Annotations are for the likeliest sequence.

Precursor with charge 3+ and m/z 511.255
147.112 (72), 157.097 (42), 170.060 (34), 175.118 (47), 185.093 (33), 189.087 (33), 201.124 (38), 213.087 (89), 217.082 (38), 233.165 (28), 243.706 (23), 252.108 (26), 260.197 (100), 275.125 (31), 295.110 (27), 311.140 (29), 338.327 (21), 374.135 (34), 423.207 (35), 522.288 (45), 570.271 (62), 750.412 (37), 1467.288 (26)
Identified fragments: [(147.112, "y1 +K"), (260.197, "y2 +I"), (522.288, "y4 +FD"), (750.412, "y6 +VE"), (423.207, "b3 +KMY"), (570.271, "b4 +F")]
Shortlist:
  KMYFPDVEFDIK [almost certain, 99%]
Monoisotopic mass: 1530.7429 Da; Matched intensity: 37%; Cleavages seen: 6 of 11; Precursor neutral mass: 1530.743 Da; Order not shown by the fragments: K1-Y3, P5-D6, V7-E8, F9-D10

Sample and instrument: Species: Homo sapiens. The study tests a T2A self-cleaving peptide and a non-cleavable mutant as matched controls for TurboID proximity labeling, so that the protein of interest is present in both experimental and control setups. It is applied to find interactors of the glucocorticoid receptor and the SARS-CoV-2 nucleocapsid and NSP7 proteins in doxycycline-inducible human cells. Experimental condition: material: cells; extract: streptavidin pull-down of biotinylated proteins. The sample was digested using trypsin. Instrument for these spectra: Q Exactive HF. Processing: isotope clusters collapsed and converted to charge 1; other peaks left as measured.